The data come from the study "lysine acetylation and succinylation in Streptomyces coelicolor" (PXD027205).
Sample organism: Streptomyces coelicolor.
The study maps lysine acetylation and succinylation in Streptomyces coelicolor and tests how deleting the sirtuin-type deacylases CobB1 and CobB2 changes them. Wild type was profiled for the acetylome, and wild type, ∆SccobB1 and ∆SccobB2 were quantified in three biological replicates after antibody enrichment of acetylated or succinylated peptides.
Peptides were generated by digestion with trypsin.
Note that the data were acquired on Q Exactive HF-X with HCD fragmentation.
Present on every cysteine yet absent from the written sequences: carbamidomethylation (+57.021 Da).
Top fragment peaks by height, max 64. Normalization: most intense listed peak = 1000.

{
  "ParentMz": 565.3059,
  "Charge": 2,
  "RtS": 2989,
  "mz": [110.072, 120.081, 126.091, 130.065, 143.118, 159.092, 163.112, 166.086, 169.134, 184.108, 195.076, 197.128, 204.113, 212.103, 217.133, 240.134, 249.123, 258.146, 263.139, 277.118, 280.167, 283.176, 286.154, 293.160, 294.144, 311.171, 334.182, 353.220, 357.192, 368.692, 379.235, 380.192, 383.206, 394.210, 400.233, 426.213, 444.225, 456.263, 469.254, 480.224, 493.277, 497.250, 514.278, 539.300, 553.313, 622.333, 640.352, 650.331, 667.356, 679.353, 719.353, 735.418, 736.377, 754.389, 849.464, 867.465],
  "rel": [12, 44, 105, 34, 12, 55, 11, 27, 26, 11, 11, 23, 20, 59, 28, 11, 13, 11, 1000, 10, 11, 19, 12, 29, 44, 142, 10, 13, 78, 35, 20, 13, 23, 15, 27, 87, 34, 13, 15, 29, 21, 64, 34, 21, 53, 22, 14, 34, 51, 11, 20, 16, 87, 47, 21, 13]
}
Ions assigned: 120.081 F immonium, 126.091 K(ac)-NH3 immonium, 143.118 K(ac) immonium, 159.092 W immonium, 166.086 y1, 169.134 PV-CO internal, 184.108 a2, 195.076 b2-NH3, 197.128 PV internal, 212.103 b2, 240.134 K[Acetyl]S-H2O internal, 258.146 K[Acetyl]S internal, 263.139 y2, 283.176 a3, 286.154 VW internal, 293.160 b3-H2O, 294.144 b3-NH3, 311.171 b3, 334.182 b5^2+, 357.192 WK[Acetyl] internal, 368.692 b6-H2O^2+, 383.206 PVW internal, 426.213 WK[Acetyl]S-H2O internal, 444.225 WK[Acetyl]S internal, 456.263 VWK[Acetyl] internal, 469.254 a4, 480.224 b4-NH3, 497.250 b4, 553.313 PVWK[Acetyl] internal, 650.331 b5-NH3, 667.356 b5, 736.377 b6-H2O, 754.389 b6, 849.464 b7-H2O, 867.465 b7
Candidate: NPVWK[Acetyl]SLPF - 0.99
Mods: acetylation on K5
Chemical formula: C56H80N12O13
Bonds covered: 7 of 8
From protein: Possible binding-protein-dependent transport lipoprotein (SCO7399, Q9L178)
Residues: 284-292
Protein's organism: Streptomyces coelicolor
Observed mass: 1128.597 Da
Termini: one end was not made by the enzyme